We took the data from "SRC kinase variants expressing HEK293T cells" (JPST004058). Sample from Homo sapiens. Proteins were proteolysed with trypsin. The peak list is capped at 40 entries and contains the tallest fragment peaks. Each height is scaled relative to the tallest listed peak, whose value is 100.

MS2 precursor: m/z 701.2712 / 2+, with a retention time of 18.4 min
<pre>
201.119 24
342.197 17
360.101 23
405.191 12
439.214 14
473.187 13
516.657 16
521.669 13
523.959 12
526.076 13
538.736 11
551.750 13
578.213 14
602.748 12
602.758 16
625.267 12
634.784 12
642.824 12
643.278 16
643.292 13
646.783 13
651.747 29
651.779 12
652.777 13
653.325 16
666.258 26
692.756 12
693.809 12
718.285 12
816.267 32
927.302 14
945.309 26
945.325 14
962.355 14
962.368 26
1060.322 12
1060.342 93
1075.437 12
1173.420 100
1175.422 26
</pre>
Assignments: y3 at 405.19, y6 at 816.27, y7 at 945.31, y8 at 1060.34, y9 at 1173.42, b3 at 342.20, y6-H3PO4 at 718.29, y7-H2O at 927.30, y8-H3PO4 at 962.36, y8-H2O^2 at 521.67, y9-H3PO4 at 1075.44, y9-H2O^2 at 578.21, b4-H2O at 439.21, a2 at 201.12, prec-NH3^2 at 692.76, internal DED at 360.10, internal LDED at 473.19
First choice: EVLDEDT(ph)DEEK, high
Modified residues: phosphorylation on T7
Chemical formula: C53H85N12O30P
Precursor mass error: +3.3 ppm
Explained intensity: 56%
Bonds covered: 5 of 10
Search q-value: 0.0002
Species: Homo sapiens
Order taken from the database: E1-V2, D6-D8, E9-K11